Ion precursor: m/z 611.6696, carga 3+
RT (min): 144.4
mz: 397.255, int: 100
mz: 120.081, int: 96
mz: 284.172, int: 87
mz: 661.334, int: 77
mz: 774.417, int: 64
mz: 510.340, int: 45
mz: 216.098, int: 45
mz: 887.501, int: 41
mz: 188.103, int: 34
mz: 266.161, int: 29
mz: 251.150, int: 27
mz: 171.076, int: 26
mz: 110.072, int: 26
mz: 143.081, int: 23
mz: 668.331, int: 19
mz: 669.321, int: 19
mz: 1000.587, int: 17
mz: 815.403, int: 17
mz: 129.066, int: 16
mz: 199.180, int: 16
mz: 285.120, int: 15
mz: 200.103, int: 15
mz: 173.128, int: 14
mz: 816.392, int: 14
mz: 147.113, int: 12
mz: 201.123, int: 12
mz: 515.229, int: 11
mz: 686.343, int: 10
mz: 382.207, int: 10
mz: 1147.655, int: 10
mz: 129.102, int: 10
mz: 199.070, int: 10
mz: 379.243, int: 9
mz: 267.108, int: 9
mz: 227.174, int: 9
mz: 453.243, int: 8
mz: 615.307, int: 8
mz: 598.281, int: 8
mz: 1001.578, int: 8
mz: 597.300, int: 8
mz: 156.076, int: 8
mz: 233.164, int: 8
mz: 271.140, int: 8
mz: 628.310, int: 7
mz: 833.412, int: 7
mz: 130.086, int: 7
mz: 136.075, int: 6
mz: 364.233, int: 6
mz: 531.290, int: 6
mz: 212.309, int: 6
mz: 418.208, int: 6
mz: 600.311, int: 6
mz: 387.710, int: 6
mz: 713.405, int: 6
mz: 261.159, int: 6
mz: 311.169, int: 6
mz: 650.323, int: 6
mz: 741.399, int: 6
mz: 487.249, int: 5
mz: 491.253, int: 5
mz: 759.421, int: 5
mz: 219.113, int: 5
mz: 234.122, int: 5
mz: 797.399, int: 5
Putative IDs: {"NTSLAGAAFLLLC[+47.9847]LLHK": "90%"}
Calculated monoisotopic mass: 1831.9866 Da; Mass error: +0.2 ppm; Matched intensity: 88%; Neutral mass: 1831.987 Da
Peak annotations:
ion	m/z
Imm-H	110.072
Imm-F	120.081
int(AG)	129.066
y1-H2O	129.102
y1-NH3	130.086
int(AA)	143.081
y1	147.113
int(SL-CO)	173.128
a2	188.103
b2-NH3	199.070
int(LL-CO)	199.180
int(AGA)	200.103
int(SL)	201.123
b2	216.098
int(AF)	219.113
int(LL)	227.174
int(FL-CO)	233.164
int(LH)	251.150
int(FL)	261.159
y2-H2O	266.161
int(AGAA)	271.140
y2	284.172
b3-H2O	285.120
int(LLH)	364.233
y3-H2O	379.243
y6++	387.710
y3	397.255
b5	487.249
int(LLLC[+47.9847])	491.253
y4	510.340
int(C[+47.9847]LLH)	515.229
b7-H2O	597.300
b7-NH3	598.281
b7	615.307
y5	661.334
b8-H2O	668.331
b8-NH3	669.321
b8	686.343
y6	774.417
b9-H2O	815.403
b9-NH3	816.392
b9	833.412
y7	887.501
y8	1000.587
y9	1147.655

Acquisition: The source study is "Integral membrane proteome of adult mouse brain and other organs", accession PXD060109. The sample is from Mus musculus. Sample details: genotype: wild type; material: kidney; extract: integral membrane fraction (carbonate-extracted); time: adult. The protease here was trypsin.